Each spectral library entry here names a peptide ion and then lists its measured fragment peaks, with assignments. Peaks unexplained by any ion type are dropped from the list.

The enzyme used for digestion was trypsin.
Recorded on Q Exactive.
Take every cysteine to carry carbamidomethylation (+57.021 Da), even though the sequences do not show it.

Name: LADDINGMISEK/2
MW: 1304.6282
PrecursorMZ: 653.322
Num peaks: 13
129.103 100 y1-H2O
130.087 26 y1-NH3
147.113 42 y1
157.134 52 a2
185.129 35 b2
300.156 16 b3
302.099 13 int(ADD)
363.188 25 y3
415.182 14 b4
476.274 12 y4
664.332 13 y6
778.378 28 y7
1121.516 20 y10
Posterior probability: 99%

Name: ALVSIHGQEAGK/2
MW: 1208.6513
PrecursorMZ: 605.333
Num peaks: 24
110.072 17 Imm-H
129.102 29 y1-H2O
130.087 11 y1-NH3
147.113 20 y1
157.134 94 a2
185.128 100 b2
187.108 10 y2-NH3
204.135 19 y2
251.150 3 int(IH)
275.172 18 y3
284.196 12 b3
338.183 2 int(SIH)
353.217 19 b4-H2O
371.229 11 b4
404.216 3 y4
452.189 7 int(HGQE)
532.269 3 y5
589.294 32 y6
708.342 3 y7-H2O
726.351 39 y7
839.433 9 y8
926.468 25 y9
935.489 5 b9
1025.540 12 y10
Posterior probability: 99%